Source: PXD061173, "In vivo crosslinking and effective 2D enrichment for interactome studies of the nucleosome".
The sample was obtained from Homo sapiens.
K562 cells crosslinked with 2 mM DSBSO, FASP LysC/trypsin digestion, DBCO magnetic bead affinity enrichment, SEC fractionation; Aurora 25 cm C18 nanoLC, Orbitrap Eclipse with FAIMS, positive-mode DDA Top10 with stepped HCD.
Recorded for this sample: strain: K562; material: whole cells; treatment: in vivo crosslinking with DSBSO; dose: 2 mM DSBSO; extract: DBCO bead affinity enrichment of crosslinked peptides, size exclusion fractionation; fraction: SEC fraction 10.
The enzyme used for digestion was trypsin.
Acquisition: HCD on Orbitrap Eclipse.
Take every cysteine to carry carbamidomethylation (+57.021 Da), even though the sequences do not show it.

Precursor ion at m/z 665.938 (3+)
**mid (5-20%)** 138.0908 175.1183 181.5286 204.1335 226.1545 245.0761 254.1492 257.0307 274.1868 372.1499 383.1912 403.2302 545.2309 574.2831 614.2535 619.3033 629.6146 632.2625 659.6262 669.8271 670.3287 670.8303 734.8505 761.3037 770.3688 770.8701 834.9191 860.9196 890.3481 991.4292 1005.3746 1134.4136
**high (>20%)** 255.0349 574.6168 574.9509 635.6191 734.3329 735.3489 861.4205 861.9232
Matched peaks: 175.1183 is y1+ +R, 274.1868 is y2+ +V, 403.2302 is y3+ +E, 619.3033 is y5+ +SE, 734.3329 is y6+ +D, 991.4292 is y8+ +EQ, 545.2309 is b5+, 632.2625 is b6+ +S, 761.3037 is b7+ +E, 890.3481 is b8+ +E, 1005.3746 is b9+ +D, 1134.4136 is b10+ +E, 614.2535 is b6-H2O+, 372.1499 is b7-H2O++
Best hit: RGDSESEEDEQDSEEVR
Match probability: 0.99
Molecular formula: C75H118N24O40; Calculated monoisotopic mass: 1994.7937 Da; Matched intensity: 23%; Bonds covered: 11 of 16; Protein: Splicing factor C9orf78 (C9orf78, Q9NZ63); Protein positions: 12-28; Observed mass: 1994.792 Da; Stretches of unproven order: R1-E5, S13-E14